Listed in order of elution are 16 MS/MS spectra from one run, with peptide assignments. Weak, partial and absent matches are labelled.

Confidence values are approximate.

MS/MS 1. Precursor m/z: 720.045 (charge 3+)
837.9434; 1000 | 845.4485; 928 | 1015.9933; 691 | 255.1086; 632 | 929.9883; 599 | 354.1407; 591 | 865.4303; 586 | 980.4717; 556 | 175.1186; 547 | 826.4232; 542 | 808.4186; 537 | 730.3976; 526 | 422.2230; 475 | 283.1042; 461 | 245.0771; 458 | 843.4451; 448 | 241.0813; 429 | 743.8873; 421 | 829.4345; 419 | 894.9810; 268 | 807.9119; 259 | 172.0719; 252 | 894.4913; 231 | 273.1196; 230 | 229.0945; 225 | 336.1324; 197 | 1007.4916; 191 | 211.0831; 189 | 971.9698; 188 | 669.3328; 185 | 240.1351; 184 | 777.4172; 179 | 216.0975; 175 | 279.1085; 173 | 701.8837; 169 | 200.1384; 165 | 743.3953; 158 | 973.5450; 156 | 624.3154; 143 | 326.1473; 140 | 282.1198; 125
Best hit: GNGAAISQGVQTTKPSKQSNGK
Estimated probability: 0.90
Modified residues: none
Backbone bonds with an ion: 8 of 21
Peak identities: 837.9434 y16++, 845.4485 y8, 255.1086 internal SQG-H2O, 354.1407 b5-NH3, 730.3976 y14++, 283.1042 b4-NH3, 829.4345 y16-NH3++, 172.0719 b2, 894.4913 y17++, 273.1196 internal SQG, 229.0945 b3, 211.0831 b3-H2O, 701.8837 y13++, 973.5450 y9, 282.1198 b4-H2O

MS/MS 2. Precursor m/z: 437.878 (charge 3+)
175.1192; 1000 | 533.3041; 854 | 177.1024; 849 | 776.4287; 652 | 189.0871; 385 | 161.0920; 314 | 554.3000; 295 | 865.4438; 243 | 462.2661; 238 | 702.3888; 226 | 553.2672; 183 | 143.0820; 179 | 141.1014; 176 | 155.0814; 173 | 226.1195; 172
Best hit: TSESMDKASLSR
Estimated probability: 0.90
Modified residues: none
Backbone bonds with an ion: 5 of 11
Peak identities: 175.1192 y1, 533.3041 y5, 776.4287 y7, 189.0871 b2, 161.0920 a2, 462.2661 y4, 553.2672 y10-H2O++

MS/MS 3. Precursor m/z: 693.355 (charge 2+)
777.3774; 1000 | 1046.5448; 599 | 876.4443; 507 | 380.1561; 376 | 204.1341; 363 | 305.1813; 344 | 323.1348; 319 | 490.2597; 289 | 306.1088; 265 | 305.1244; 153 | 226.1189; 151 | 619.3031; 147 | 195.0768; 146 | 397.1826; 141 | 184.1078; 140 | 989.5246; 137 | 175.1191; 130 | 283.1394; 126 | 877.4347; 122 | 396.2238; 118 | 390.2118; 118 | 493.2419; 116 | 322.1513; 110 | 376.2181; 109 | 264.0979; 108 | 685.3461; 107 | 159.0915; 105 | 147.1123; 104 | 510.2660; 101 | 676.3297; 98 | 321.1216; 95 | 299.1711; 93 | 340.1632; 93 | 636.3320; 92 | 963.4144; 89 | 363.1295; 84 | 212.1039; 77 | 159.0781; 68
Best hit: NPQGLVGTENATGK
Estimated probability: 0.99
Modified residues: none
Backbone bonds with an ion: 12 of 13
Peak identities: 777.3774 y8, 1046.5448 y11, 876.4443 y9, 380.1561 b4-NH3, 204.1341 y2, 305.1813 y3, 323.1348 b3-NH3, 490.2597 y5, 226.1189 internal PQ, 619.3031 y6, 195.0768 b2-NH3, 397.1826 b4, 184.1078 a2, 989.5246 y10, 283.1394 internal PQG, 396.2238 internal PQGL, 493.2419 b5-NH3, 322.1513 b3-H2O, 376.2181 y4, 147.1123 y1, 510.2660 b5, 299.1711 internal QGL, 340.1632 b3, 636.3320 y13++, 212.1039 b2, 159.0781 internal GT

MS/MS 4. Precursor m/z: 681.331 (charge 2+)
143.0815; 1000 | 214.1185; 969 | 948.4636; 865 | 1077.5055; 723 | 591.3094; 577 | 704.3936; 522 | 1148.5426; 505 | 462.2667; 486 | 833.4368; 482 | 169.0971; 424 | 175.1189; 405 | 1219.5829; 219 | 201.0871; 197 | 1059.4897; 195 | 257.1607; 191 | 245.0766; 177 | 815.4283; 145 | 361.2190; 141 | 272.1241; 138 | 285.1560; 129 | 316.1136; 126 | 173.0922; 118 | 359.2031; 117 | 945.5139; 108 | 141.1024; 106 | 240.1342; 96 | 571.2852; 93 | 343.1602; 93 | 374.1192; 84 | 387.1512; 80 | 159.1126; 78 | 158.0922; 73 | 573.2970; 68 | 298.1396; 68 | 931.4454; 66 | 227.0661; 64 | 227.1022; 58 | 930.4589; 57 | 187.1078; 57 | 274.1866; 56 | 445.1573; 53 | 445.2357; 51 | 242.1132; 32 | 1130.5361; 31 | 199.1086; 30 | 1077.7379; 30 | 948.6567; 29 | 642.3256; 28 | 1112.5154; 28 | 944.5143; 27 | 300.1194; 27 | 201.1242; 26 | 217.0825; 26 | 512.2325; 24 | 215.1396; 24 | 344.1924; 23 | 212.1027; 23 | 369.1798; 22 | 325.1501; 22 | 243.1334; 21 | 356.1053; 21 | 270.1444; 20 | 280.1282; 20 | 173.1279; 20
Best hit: AAAAEDEIETSVR
Estimated probability: 0.99
Modified residues: none
Backbone bonds with an ion: 11 of 12
Peak identities: 143.0815 b2, 214.1185 b3, 948.4636 y8, 1077.5055 y9, 591.3094 y5, 704.3936 y6, 1148.5426 y10, 462.2667 y4, 833.4368 y7, 169.0971 internal SV-H2O, 175.1189 y1, 1219.5829 y11, 201.0871 internal AE, 1059.4897 y9-H2O, 257.1607 y2-NH3, 245.0766 internal ED, 815.4283 y7-H2O, 361.2190 y3, 272.1241 internal AAE, 285.1560 b4, 316.1136 internal AED, 173.0922 internal AE-CO, 343.1602 internal AAAE, 374.1192 internal EDE, 387.1512 internal AAED, 159.1126 internal SV-CO, 158.0922 y1-NH3, 573.2970 y5-H2O, 931.4454 y8-NH3, 227.0661 internal ED-H2O, 930.4589 y8-H2O, 187.1078 internal SV, 274.1866 y2, 445.1573 internal AEDE, 445.2357 y4-NH3, 1130.5361 y10-H2O, 217.0825 internal ED-CO, 215.1396 internal EI-CO, 344.1924 y3-NH3, 243.1334 internal EI

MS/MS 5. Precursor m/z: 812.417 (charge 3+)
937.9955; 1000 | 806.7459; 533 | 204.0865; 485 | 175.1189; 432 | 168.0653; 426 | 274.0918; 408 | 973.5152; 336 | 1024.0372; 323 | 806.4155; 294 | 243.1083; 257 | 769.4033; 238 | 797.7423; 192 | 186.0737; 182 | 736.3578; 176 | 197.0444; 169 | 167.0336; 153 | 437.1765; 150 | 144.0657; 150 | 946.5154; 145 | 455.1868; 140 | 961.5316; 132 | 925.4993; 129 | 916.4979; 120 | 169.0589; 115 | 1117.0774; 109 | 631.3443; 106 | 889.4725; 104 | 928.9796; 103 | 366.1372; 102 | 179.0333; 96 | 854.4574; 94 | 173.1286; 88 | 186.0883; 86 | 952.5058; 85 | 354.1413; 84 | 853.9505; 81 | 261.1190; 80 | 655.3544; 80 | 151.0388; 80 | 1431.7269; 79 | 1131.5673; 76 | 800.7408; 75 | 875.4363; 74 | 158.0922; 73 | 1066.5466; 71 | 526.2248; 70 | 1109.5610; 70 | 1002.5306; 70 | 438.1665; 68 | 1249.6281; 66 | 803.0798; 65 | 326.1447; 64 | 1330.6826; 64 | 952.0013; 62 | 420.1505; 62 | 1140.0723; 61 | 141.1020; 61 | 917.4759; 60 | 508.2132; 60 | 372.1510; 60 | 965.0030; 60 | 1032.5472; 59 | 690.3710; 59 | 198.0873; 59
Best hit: EGGQTAPASTRLFQVRASSSGATR
Estimated probability: 0.60
Peak identities: 937.9955 y18-NH3++, 806.7459 precursor-NH3+++, 175.1189 y1, 973.5152 y10-H2O, 1024.0372 y20-NH3++, 806.4155 precursor-H2O+++, 243.1083 internal GGQ, 769.4033 y23+++, 736.3578 y8, 946.5154 y18++, 455.1868 b5-H2O, 169.0589 b2-H2O, 889.4725 y17-NH3++, 854.4574 y16-NH3++ iso1, 186.0883 internal GQ, 354.1413 b4-H2O, 853.9505 y16-NH3++, 875.4363 y9-NH3, 158.0922 y1-NH3, 526.2248 b6-H2O, 1249.6281 y12-NH3, 372.1510 b4, 1032.5472 y20++, 690.3710 y13++

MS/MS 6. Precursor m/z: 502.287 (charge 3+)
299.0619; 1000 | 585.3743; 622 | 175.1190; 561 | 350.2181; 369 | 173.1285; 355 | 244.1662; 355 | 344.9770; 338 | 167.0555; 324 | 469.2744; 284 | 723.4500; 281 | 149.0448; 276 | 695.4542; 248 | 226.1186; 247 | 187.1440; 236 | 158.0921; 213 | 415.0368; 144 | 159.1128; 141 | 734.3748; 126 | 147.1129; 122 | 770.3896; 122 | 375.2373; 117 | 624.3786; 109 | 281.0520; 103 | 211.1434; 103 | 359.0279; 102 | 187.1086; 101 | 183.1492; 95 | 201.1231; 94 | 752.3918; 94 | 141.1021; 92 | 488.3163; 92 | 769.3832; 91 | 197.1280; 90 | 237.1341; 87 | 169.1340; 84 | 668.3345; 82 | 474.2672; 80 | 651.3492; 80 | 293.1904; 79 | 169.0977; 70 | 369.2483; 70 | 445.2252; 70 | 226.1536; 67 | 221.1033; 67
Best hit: VLHVSESPAPLTVR
Estimated probability: 0.90
Modified residues: none
Backbone bonds with an ion: 6 of 13
Peak identities: 585.3743 y5, 175.1190 y1, 350.2181 b3, 158.0921 y1-NH3, 734.3748 b7-H2O, 375.2373 y3, 752.3918 b7, 488.3163 y4, 293.1904 y5++

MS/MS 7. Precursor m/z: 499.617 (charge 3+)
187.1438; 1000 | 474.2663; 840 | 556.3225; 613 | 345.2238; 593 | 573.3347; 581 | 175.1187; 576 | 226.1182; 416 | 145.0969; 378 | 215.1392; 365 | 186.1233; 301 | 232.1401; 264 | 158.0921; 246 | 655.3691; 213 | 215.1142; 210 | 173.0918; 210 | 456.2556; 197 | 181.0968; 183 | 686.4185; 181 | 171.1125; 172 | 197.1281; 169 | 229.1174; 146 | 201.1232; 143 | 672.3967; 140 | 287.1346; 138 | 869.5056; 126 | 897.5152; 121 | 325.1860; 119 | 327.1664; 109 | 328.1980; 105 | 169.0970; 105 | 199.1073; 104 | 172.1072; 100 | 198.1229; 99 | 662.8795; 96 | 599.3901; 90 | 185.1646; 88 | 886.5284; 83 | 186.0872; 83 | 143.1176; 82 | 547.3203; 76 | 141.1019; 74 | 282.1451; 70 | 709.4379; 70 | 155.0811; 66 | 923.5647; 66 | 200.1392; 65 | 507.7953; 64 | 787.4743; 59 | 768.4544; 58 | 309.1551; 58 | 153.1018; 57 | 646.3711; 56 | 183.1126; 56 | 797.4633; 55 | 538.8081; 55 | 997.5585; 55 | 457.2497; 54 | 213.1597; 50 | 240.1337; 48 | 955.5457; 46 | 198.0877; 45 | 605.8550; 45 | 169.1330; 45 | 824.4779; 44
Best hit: TANVPQTLPMRLR
Estimated probability: 0.99
Modified residues: none
Backbone bonds with an ion: 7 of 12
Peak identities: 556.3225 y9++, 175.1187 y1, 145.0969 a2, 158.0921 y1-NH3, 655.3691 y5-NH3, 173.0918 b2, 672.3967 y5, 287.1346 b3, 869.5056 y7-NH3, 325.1860 internal VPQ, 327.1664 internal PQT, 662.8795 y11++, 886.5284 y7, 547.3203 y9-H2O++, 155.0811 b2-H2O, 507.7953 y8++, 768.4544 y6-NH3, 309.1551 internal PQT-H2O, 997.5585 y8-NH3, 605.8550 y10++

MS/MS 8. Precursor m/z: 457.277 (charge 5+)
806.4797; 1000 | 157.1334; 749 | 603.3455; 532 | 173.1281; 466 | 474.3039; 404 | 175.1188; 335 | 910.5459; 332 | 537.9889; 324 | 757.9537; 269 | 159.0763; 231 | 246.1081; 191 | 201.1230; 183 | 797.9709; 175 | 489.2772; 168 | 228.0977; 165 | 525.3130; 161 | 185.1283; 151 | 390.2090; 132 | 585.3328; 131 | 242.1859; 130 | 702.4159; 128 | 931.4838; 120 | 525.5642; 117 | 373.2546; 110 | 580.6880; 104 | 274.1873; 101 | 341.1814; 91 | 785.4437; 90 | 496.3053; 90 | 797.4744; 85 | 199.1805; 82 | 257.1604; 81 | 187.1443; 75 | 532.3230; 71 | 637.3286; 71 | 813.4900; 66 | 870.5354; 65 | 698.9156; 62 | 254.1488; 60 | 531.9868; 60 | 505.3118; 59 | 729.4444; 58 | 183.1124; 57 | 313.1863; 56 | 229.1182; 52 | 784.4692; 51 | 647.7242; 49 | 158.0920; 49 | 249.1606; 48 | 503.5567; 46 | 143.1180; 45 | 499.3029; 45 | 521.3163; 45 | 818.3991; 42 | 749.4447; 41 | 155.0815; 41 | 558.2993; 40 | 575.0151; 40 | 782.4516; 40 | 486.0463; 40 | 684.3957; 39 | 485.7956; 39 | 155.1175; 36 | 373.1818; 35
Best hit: ALSASLKPGTIRLGSKVETVVR
Estimated probability: 0.99
Modified residues: none
Backbone bonds with an ion: 11 of 21
Peak identities: 806.4797 y15++, 157.1334 a2, 603.3455 y5, 474.3039 y4, 175.1188 y1, 537.9889 y15+++, 757.9537 y14++, 159.0763 internal SA, 246.1081 internal SAS, 797.9709 y15-NH3++, 228.0977 internal SAS-H2O, 525.3130 internal PGTIR, 185.1283 b2, 585.3328 y5-H2O, 242.1859 internal LK, 702.4159 y6, 373.2546 y3, 580.6880 y16+++, 274.1873 y2, 797.4744 y15-H2O++, 257.1604 y2-NH3, 813.4900 y7-NH3, 870.5354 y16++, 254.1488 b3-H2O, 729.4444 y13++, 229.1182 internal VE, 158.0920 y1-NH3, 749.4447 y14-NH3++, 155.0815 internal PG
Probable second peptide in the scan: SILKIDDVVNTR [z=3] - 201.1230 b2, 390.2090 y3, 489.2772 y4, 785.4437 b7, 818.3991 y7, 931.4838 y8

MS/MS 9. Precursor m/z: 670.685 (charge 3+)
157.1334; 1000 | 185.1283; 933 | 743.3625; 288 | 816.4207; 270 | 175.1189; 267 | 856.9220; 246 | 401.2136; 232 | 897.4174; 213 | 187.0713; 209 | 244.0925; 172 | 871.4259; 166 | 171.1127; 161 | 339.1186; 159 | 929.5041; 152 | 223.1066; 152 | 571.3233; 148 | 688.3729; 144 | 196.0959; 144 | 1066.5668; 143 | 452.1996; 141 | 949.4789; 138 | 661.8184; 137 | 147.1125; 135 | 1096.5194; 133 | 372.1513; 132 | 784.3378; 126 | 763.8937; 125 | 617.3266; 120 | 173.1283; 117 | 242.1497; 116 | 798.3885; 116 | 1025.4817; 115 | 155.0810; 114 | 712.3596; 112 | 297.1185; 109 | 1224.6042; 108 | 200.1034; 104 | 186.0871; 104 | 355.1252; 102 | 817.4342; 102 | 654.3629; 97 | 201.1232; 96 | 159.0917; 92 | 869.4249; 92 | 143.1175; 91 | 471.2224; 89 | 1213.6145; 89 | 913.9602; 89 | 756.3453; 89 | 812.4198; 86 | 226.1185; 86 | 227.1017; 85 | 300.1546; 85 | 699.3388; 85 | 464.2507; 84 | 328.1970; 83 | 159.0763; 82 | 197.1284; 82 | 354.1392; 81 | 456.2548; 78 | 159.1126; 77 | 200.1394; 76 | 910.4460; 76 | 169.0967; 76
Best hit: IAIGEGQQFHLGAAKQAGDV
Estimated probability: 0.90
Modified residues: none
Backbone bonds with an ion: 7 of 19
Peak identities: 157.1334 a2, 185.1283 b2, 816.4207 y9, 856.9220 y17++, 244.0925 internal GEG, 929.5041 y10, 1066.5668 y11, 372.1513 internal GEGQ, 763.8937 y15++, 617.3266 y6, 242.1497 internal AIG, 200.1034 internal GAA, 471.2224 y5-H2O, 300.1546 internal IGE, 328.1970 internal AKQ, 456.2548 y10-H2O++

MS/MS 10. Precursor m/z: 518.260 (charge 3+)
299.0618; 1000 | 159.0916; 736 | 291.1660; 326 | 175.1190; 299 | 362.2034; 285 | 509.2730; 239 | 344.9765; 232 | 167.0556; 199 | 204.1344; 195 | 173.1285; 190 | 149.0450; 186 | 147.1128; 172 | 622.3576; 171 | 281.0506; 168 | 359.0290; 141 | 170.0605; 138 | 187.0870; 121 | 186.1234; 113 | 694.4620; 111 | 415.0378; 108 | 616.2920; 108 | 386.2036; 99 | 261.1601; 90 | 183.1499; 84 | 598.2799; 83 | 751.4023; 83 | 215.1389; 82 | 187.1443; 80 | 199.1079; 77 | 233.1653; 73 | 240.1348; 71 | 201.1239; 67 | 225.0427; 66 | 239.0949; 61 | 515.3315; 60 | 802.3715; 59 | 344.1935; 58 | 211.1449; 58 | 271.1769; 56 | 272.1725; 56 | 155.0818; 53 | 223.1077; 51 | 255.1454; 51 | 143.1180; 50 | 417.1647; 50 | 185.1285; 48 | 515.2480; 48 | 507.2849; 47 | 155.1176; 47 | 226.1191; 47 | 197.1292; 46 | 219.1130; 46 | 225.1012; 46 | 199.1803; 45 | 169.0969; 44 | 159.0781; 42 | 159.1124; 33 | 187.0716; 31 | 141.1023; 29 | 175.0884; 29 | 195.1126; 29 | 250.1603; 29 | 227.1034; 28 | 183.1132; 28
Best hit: KAADETWELFASGK
Estimated probability: 0.99
Modified residues: none
Backbone bonds with an ion: 11 of 13
Peak identities: 159.0916 imm(W), 291.1660 y3, 362.2034 y4, 509.2730 y5, 204.1344 y2, 147.1128 y1, 622.3576 y6, 186.1234 y2-H2O, 616.2920 b6, 386.2036 b4, 598.2799 b6-H2O, 751.4023 y7, 802.3715 b7, 344.1935 y4-H2O, 271.1769 b3, 417.1647 internal ADET, 515.2480 b5, 183.1132 b2-NH3

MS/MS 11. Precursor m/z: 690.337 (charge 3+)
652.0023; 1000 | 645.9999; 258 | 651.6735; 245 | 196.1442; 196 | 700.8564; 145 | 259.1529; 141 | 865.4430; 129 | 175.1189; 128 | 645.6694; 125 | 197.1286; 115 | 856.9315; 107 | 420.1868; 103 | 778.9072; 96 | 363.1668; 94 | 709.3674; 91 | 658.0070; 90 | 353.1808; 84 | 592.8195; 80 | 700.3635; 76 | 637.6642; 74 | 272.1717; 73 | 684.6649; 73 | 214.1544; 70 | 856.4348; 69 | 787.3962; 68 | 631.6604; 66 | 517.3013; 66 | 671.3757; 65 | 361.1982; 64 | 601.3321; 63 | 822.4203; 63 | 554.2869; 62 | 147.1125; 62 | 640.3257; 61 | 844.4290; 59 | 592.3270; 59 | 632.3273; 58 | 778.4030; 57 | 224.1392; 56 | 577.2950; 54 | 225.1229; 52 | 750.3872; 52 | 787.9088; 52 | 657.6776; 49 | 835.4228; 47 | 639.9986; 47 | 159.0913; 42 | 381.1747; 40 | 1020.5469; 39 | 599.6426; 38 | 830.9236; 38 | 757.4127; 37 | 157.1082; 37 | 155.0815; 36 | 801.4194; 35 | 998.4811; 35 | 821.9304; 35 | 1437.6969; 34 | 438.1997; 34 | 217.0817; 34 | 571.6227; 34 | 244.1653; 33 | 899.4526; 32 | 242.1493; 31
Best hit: GGTPSGGGAPEPRM[Oxidation]ASRSAGPR
Estimated probability: 0.60
Peak identities: 175.1189 y1, 778.9072 y15++ iso1, 272.1717 y2, 684.6649 precursor-NH3+++, 778.4030 y15++, 835.4228 y17++, 157.1082 y1-H2O, 801.4194 y8

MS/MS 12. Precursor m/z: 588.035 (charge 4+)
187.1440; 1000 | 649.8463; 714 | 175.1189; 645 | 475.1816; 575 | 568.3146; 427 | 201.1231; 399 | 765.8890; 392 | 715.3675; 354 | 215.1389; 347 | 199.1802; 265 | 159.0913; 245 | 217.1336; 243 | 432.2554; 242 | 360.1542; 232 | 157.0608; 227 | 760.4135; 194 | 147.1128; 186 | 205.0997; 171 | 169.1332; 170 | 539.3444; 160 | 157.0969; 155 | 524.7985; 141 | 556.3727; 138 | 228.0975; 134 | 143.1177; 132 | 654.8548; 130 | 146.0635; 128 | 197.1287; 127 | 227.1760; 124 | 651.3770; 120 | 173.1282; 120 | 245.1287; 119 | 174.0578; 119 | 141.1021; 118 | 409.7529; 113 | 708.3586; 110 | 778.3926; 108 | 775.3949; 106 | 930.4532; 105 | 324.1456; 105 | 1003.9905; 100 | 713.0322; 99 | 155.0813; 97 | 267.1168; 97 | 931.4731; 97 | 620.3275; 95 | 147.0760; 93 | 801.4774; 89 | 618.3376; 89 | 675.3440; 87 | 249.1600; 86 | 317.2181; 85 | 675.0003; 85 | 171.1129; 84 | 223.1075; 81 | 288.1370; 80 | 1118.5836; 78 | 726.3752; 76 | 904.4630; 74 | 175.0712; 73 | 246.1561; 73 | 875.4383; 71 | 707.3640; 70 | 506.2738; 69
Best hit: SSAPFDDVTMYSTEYVPKRR
Estimated probability: 0.99
Modified residues: none
Backbone bonds with an ion: 11 of 19
Peak identities: 649.8463 y10++, 175.1189 y1, 475.1816 internal PFDD, 568.3146 y9++, 765.8890 y12++, 715.3675 y11++, 360.1542 internal PFD, 157.0608 b2-H2O, 539.3444 y4-NH3, 524.7985 y8++, 556.3727 y4, 228.0975 b3-H2O, 409.7529 y6++, 930.4532 y15++, 1003.9905 y16++, 147.0760 a2, 801.4774 y6-NH3, 175.0712 b2

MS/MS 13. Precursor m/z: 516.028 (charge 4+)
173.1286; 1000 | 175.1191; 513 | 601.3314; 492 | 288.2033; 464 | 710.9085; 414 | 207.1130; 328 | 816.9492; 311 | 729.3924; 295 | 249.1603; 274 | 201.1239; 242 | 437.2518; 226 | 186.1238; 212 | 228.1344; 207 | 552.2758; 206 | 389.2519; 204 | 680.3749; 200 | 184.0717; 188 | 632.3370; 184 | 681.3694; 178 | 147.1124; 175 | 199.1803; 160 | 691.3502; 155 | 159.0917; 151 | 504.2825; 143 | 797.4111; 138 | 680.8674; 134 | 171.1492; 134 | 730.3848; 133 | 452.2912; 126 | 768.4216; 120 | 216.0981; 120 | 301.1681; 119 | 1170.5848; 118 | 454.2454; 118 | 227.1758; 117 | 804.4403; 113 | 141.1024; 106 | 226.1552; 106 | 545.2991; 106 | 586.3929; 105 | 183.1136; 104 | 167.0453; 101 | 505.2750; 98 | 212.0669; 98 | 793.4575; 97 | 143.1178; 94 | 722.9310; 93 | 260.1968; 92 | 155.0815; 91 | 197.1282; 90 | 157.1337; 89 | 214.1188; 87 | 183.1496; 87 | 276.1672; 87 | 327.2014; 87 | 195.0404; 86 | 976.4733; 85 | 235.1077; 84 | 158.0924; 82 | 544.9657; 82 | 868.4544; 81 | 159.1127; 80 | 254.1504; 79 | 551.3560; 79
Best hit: SINNPDMRVQILKDYVR
Estimated probability: 0.99
Modified residues: none
Backbone bonds with an ion: 9 of 16
Peak identities: 173.1286 a2, 175.1191 y1, 710.9085 y11++, 816.9492 y13++, 201.1239 b2, 437.2518 y3, 552.2758 y4, 680.3749 y5, 768.4216 y12++, 545.2991 y13+++ iso1, 183.1136 b2-H2O, 793.4575 y6, 158.0924 y1-NH3, 544.9657 y13+++

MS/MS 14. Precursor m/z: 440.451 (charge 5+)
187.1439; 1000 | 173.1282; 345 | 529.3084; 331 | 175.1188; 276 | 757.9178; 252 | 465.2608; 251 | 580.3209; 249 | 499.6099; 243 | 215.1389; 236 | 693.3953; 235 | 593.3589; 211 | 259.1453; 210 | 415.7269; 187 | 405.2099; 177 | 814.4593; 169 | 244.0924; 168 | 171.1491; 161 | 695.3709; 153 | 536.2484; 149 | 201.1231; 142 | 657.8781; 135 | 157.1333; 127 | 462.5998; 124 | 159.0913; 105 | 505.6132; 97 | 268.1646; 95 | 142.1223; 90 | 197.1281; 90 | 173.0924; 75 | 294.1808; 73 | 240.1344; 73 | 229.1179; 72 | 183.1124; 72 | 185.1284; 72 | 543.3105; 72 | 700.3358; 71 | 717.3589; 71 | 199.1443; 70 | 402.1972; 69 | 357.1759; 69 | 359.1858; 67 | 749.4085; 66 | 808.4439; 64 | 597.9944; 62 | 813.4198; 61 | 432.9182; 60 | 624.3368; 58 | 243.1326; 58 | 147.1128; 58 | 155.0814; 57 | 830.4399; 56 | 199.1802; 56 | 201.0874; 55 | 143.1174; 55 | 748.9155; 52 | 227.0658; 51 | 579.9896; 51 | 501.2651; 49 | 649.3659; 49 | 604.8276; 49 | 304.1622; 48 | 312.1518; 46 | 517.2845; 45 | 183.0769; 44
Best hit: VVSILAIQHKDWLSGKEFK
Estimated probability: 0.90
Modified residues: none
Backbone bonds with an ion: 4 of 18
Peak identities: 405.2099 y3-H2O, 171.1491 a2, 695.3709 y6, 159.0913 imm(W), 268.1646 b3-H2O, 294.1808 y2, 199.1443 b2, 147.1128 y1

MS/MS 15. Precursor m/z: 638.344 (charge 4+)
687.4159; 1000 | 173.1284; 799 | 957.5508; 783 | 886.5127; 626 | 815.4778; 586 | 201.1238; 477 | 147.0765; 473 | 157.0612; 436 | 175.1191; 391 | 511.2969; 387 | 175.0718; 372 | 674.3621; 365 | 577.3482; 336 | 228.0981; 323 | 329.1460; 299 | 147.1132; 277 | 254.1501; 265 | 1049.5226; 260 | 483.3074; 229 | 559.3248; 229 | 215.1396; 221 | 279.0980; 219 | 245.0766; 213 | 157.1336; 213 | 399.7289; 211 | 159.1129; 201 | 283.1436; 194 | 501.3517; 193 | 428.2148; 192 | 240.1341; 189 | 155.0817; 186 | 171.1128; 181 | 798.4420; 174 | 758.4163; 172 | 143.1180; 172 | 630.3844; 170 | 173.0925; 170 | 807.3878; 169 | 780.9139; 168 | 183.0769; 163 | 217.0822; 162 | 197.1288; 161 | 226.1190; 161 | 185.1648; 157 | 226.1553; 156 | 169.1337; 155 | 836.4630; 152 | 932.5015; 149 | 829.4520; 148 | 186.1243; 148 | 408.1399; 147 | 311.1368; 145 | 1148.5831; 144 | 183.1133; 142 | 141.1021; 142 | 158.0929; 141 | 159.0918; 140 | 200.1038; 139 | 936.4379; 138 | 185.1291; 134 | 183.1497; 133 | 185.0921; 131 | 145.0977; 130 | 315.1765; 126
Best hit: SSATVLESKALYDEVAAQGEVVRK
Estimated probability: 0.90
Modified residues: none
Backbone bonds with an ion: 7 of 23
Peak identities: 687.4159 y6, 957.5508 y9, 886.5127 y8, 815.4778 y7, 147.0765 a2, 157.0612 b2-H2O, 175.0718 b2, 228.0981 b3-H2O, 329.1460 b4-H2O, 147.1132 y1, 399.7289 y7-NH3++, 501.3517 y4, 428.2148 b5-H2O, 798.4420 y7-NH3, 408.1399 internal YDE

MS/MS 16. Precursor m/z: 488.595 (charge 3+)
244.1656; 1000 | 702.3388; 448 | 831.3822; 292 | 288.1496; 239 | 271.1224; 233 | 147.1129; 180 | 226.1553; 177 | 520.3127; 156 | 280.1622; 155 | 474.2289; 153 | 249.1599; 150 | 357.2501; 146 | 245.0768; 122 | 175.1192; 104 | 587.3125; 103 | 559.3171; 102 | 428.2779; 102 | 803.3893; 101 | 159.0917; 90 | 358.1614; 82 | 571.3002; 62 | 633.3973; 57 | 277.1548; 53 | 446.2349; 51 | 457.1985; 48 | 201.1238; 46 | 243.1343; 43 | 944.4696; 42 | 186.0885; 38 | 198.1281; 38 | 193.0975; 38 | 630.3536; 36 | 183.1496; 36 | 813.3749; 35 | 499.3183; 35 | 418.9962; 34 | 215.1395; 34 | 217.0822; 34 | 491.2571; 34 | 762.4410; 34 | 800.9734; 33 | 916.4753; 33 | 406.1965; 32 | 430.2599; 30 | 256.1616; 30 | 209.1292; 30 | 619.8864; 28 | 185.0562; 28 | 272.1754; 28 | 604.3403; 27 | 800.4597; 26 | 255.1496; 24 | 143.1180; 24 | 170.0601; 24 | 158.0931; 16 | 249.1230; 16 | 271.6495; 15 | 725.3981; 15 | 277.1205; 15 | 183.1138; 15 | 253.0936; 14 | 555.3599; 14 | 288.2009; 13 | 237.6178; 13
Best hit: MRWIDELYLPK
Estimated probability: 0.99
Modified residues: none
Backbone bonds with an ion: 9 of 10
Peak identities: 244.1656 y2, 702.3388 b5, 831.3822 b6, 288.1496 b2, 271.1224 b2-NH3, 147.1129 y1, 226.1553 y2-H2O, 520.3127 y4, 474.2289 b3, 249.1599 internal LY-CO, 357.2501 y3, 245.0768 internal DE, 587.3125 b4, 559.3171 a4, 803.3893 a6, 159.0917 imm(W), 358.1614 internal IDE, 571.3002 internal RWID, 633.3973 y5, 277.1548 internal LY, 446.2349 a3, 457.1985 b3-NH3, 243.1343 internal EL, 944.4696 b7, 813.3749 b6-H2O, 215.1395 internal EL-CO, 217.0822 internal DE-CO, 762.4410 y6, 916.4753 a7, 406.1965 internal ELY, 237.6178 b3++

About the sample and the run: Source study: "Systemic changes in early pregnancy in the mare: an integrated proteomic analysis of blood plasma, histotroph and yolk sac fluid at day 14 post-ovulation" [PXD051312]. The sample originates from Equus caballus. Plasma lysed in Na2CO3 with inhibitors, sonicated, urea/thiourea denatured, reduced (DTT), alkylated (iodoacetamide), Lys-C/trypsin digested, lipids precipitated with formic acid, desalted; processed in batches of 12; LC-MS/MS on Orbitrap (Exactive Plus / Exploris 480). For digestion, trypsin was used. Ion dissociation was performed by HCD.